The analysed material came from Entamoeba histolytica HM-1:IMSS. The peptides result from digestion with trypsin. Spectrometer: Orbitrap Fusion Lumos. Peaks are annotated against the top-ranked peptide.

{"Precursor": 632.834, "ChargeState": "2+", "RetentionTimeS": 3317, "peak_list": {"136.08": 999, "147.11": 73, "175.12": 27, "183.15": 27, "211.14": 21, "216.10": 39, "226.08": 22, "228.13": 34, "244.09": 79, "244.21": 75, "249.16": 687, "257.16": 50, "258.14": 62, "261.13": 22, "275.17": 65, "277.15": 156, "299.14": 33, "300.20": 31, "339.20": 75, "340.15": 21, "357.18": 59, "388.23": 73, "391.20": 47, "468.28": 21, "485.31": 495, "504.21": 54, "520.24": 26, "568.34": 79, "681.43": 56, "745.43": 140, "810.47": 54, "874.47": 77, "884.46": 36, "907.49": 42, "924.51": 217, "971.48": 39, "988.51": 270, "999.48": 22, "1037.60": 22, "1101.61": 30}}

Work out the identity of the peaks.
* 147.11 = y(1)
* 275.17 = y(2)
* 485.31 = y(4)
* 745.43 = y(6)
* 874.47 = y(7)
* 988.51 = y(8)
* 1101.61 = y(9)
* 277.15 = b(2)
* 391.20 = b(3)
* 520.24 = b(4)
* 257.16 = y(2)-H2O
* 258.14 = y(2)-NH3
* 468.28 = y(4)-NH3
* 568.34 = y(5)-CH4SO
* 681.43 = y(6)-CH4SO
* 810.47 = y(7)-CH4SO
* 924.51 = y(8)-CH4SO
* 971.48 = y(8)-NH3
* 1037.60 = y(9)-CH4SO
* 249.16 = a(2)
* 183.15 = int PL-CO
* 211.14 = int PL
* 216.10 = int NE-CO
* 226.08 = int NE-H2O
* 228.13 = int LN
* 244.09 = int NE
* 261.13 = int LM[Oxidation]
* 339.20 = int PLQ
* 357.18 = int LNE
* 504.21 = int NELM[Oxidation]
* 136.08 = imm(Y)

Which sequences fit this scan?
YLNELM[Oxidation]PLQK
How sure: 99%

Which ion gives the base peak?
The ion at m/z 136.08 is imm(Y), corresponding to the immonium ion of tyrosine.

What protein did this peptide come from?
Pyruvate, phosphate dikinase (PPDK, P37213), residues 590 to 599.

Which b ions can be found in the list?
b2, b3 and b4.

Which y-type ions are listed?
y1, y2, y4, y6, y7, y8 and y9.